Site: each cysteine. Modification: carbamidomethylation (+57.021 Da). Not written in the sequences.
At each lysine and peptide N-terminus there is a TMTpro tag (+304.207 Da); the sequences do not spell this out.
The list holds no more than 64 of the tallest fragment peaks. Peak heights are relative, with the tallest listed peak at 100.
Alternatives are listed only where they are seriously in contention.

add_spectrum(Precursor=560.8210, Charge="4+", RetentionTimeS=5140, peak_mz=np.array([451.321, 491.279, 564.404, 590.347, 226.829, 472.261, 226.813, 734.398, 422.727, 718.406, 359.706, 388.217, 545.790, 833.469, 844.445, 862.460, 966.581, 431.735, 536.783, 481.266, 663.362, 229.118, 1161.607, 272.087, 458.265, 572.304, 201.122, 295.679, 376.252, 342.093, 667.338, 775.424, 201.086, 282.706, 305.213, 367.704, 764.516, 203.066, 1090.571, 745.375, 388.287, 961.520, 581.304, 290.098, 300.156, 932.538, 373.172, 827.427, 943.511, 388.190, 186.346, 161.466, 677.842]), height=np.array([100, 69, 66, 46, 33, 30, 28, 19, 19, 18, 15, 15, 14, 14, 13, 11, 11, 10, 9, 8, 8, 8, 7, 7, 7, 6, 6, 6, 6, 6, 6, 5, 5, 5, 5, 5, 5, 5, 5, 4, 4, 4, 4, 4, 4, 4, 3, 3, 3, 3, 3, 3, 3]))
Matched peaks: y_1 (451.321) | y_2 (564.404) | y_2++ (282.706) | y_4 (764.516) | y_6 (966.581) | b_1 (376.252) | b_2 (491.279) | b_3 (590.347) | b_4 (718.406) | b_5 (775.424) | b_6 (862.460) | b_7 (961.520) | b_8 (1090.571) | b_9 (1161.607) | b_6-H2O (844.445) | b_7-H2O (943.511) | internal EA (201.086) | internal IS (201.122) | internal SD (203.066) | internal VE (229.118) | internal SDS-H2O (272.087) | internal SDS (290.098) | internal VEA (300.156) | internal GSVE (373.172) | tag ion (305.213)
Interpretation: ADVQGSVEAISDSLLK (prob. 99%)
PTMs: only the fixed ones
Order not fixed by the main ion series: S11-D12, S13-L14

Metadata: The peptides result from digestion with trypsin. The measurements were made on Orbitrap Fusion Lumos.